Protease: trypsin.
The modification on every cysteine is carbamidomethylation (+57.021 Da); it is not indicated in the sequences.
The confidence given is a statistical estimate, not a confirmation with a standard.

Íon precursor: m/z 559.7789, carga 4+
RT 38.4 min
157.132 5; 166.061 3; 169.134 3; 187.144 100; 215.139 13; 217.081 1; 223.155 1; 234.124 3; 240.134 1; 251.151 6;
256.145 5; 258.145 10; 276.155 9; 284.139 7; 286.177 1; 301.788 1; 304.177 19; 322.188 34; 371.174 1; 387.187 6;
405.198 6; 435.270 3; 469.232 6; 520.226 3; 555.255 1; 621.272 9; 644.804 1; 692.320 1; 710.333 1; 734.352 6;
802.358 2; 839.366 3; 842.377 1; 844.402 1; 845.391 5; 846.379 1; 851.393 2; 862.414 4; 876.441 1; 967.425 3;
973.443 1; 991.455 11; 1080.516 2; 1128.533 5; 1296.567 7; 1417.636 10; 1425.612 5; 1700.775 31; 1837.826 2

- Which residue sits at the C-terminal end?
  Residue: lysine (K).

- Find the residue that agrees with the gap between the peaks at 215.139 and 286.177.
  The interval measures 71.038 and matches alanine (A), residue mass 71.037.

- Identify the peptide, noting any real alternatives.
  - TLAIHPWSTTHEQLTDEEK: almost certain

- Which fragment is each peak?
  a_2 (187.144), b_2 (215.139), TD internal (217.081), IH-CO internal (223.155), IH internal (251.151), PW-CO internal (256.145), y_2-H2O (258.145), y_2 (276.155), PW internal (284.139), b_3 (286.177), AIH internal (322.188), y_3-H2O (387.187), y_3 (405.198), LAIH internal (435.270), y_4 (520.226), y_5 (621.272), y_6 (734.352), y_13(2+) (802.358), y_14-NH3(2+) (842.377), y_7-H2O (844.402), y_7-NH3 (845.391), y_7 (862.414), y_8-H2O (973.443), y_8 (991.455), y_12 (1417.636), y_14 (1700.775), y_15 (1837.826)

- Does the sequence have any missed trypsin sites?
  Missed sites: 0.